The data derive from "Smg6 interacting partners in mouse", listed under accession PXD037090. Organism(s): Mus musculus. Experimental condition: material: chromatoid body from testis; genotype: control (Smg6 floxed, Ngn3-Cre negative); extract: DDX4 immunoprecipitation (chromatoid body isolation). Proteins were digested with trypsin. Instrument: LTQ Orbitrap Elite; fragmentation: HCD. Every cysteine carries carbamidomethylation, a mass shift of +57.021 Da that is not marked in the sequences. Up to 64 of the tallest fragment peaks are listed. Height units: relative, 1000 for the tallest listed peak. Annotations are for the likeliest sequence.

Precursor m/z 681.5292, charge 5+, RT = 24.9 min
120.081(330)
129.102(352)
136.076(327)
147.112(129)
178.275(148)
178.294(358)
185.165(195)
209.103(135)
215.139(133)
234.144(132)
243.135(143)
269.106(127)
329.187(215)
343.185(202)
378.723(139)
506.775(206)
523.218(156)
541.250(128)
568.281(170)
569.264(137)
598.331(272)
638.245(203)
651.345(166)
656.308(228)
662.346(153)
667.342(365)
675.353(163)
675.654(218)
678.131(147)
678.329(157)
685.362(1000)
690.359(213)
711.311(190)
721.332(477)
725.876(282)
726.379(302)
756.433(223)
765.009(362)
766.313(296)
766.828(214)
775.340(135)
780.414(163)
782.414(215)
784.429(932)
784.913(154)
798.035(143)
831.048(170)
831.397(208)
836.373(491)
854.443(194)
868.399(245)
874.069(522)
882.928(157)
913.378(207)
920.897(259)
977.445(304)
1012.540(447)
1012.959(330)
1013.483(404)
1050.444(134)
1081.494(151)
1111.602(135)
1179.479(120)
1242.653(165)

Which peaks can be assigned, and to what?
147.11 [y1 +K], 234.14 [y2 +S], 523.22 [y4 +EC], 638.25 [y5 +D], 766.31 [y6 +Q], 913.38 [y7 +F], 1050.44 [y8 +H], 1179.48 [y9 +E], 711.31 [y11²⁺ +NK], 775.34 [y12²⁺ +Q], 920.90 [y14²⁺ +YQ], 977.45 [y15²⁺ +I], 1012.96 [y16²⁺ +A], 675.65 [y16³⁺], 1081.49 [y17²⁺ +H], 721.33 [y17³⁺], 765.01 [y18³⁺ +M], 798.04 [y19³⁺ +V], 836.37 [y20³⁺ +D], 874.07 [y21³⁺ +L], 598.33 [b5], 685.36 [b6 +S], 343.19 [b6²⁺], 784.43 [b7 +V], 1012.54 [b9 +LD], 506.78 [b9²⁺], 1111.60 [b10 +V], 1242.65 [b11 +M], 690.36 [b12²⁺ +H], 725.88 [b13²⁺ +A], 782.41 [b14²⁺ +I], 129.10 [y1-H2O], 766.83 [y12-NH3²⁺], 667.34 [b6-H2O], 185.17 [a2], 756.43 [a7], 678.13 [precursor-NH3⁵⁺], 209.10 [internal HA], 269.11 [internal MH], 120.08 [imm F], 136.08 [imm Y], 678.33 [precursor-NH3⁵⁺ iso1], 726.38 [b13²⁺ iso1]

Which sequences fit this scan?
VIRNDSVLDVMHAIYQQNKEHFQDECSK
Chance of being right: 99%
Close rivals: none close

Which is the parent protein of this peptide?
Piwi-like protein 2 (Piwil2, Q8CDG1), residues 382 to 409.